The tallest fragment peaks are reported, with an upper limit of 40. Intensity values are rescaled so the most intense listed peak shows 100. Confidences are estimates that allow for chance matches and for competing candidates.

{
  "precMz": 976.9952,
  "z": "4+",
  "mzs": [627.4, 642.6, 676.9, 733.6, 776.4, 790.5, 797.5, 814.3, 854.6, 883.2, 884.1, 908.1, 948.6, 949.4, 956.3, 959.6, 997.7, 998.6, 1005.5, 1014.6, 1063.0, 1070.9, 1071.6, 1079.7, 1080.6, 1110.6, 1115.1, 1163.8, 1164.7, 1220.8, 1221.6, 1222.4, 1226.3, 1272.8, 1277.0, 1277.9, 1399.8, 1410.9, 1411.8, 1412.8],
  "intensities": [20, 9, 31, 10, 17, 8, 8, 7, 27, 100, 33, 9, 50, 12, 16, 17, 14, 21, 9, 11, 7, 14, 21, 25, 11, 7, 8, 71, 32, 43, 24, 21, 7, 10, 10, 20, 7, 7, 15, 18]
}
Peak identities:
m/z 627.4: b11²⁺
m/z 642.6: y12²⁺
m/z 676.9: b12²⁺
m/z 733.6: b13²⁺
m/z 776.4: y22³⁺
m/z 790.5: b14²⁺
m/z 814.3: y23³⁺
m/z 854.6: y16²⁺
m/z 883.2: y17²⁺
m/z 948.6: y18²⁺
m/z 956.3: b17²⁺
m/z 1005.5: b18²⁺
m/z 1079.7: y20²⁺
m/z 1115.1: y21²⁺
m/z 1163.8: y22²⁺
m/z 1220.8: y23²⁺
m/z 1277.0: y24²⁺
Putative IDs:
1) ELPDEDKIELAVINPAYVMGPVIN(deam)GSM(ox)STSSEVVKR | 0.70

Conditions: Sample species: Magallana gigas. Sample details: material: gill mitochondria; extract: phosphoprotein-enriched mitochondrial proteins. Peptides were produced with trypsin as the protease. Fragment masses are of low resolution, good to about 0.5 m/z.